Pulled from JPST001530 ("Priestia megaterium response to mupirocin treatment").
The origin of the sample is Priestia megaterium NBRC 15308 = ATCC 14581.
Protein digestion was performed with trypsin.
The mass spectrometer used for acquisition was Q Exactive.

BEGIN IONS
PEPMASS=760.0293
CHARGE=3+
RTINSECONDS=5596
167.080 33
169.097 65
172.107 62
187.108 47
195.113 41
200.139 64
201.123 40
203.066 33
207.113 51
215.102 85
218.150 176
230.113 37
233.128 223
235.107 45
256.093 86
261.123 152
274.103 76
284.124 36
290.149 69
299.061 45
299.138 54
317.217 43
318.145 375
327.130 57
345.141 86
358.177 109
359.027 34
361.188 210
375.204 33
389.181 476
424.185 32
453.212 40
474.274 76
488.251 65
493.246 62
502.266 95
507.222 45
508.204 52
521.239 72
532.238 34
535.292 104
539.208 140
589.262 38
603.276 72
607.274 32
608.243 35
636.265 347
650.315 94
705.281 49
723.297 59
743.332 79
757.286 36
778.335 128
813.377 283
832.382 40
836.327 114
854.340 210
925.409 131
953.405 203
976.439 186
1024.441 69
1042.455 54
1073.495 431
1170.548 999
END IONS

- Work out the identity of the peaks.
  218.15 y_2, 317.22 y_3, 535.29 y_5, 650.32 y_6, 813.38 y_7, 976.44 y_8, 1073.50 y_9, 1170.55 y_10, 215.10 b_2, 607.27 b_6, 200.14 y_2-H2O, 201.12 y_2-NH3, 284.12 b_3-H2O, 589.26 b_6-H2O, 743.33 b_8-H2O, 187.11 a_2, 230.11 int SAA, 256.09 int DSA-H2O, 274.10 int DSA, 318.15 int YPG, 345.14 int DSAA, 358.18 int PPY, 389.18 int AYPG, 424.19 int PYY, 502.27 int PGYAI, 521.24 int PPYY, 636.27 int PPYYD, 723.30 int PPYYDS, 757.29 int PYYDSM

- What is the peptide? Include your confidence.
  VDSAAYPGYAIPPYYDSMVAK, firm, 99%

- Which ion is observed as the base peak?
  The peak at m/z 1170.548 belongs to y_10, i.e. the last 10 residues (PPYYDSMVAK), charge 1+.

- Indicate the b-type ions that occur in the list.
  b2 and b6.